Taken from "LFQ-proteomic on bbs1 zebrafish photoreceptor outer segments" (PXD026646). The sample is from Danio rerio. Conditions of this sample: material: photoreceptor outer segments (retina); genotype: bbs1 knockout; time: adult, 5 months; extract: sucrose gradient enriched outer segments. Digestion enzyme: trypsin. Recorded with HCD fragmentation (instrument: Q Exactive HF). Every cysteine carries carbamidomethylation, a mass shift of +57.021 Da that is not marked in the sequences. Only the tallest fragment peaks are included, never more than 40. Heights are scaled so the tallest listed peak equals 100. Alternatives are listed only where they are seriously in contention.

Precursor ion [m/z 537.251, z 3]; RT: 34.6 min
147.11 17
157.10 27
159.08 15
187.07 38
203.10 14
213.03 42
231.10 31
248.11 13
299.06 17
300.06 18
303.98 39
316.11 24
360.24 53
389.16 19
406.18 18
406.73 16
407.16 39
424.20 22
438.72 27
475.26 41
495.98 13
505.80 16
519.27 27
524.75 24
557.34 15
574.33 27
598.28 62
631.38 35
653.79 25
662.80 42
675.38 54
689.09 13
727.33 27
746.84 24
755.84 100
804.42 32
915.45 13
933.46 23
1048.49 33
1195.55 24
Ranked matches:
1. VGEEFDEETVDGRK | 0.99
Mods: none
Formula: C67H104N18O28
Bond coverage: 12 of 13
Source protein: Cellular retinoic acid-binding protein (crabp1a, Q7T0F4)
Residues: 69-82
Organism: Danio rerio
Order not fixed by the main ion series: G12-R13
Annotated peaks:
| m/z | ion |
|---|---|
| 147.11 | y1 |
| 157.10 | b2 |
| 159.08 | int GE-28 |
| 187.07 | int GE |
| 203.10 | int ET-28 |
| 231.10 | int ET |
| 316.11 | int GEE |
| 360.24 | y3 |
| 475.26 | y4 |
| 524.75 | y9^2+ |
| 574.33 | y5 |
| 598.28 | y10^2+ |
| 653.79 | y11-18^2+ |
| 662.80 | y11^2+ |
| 675.38 | y6 |
| 727.33 | y12^2+ |
| 746.84 | y13-18^2+ |
| 755.84 | y13^2+ |
| 804.42 | y7 |
| 915.45 | y8-18 |
| 933.46 | y8 |
| 1048.49 | y9 |
| 1195.55 | y10 |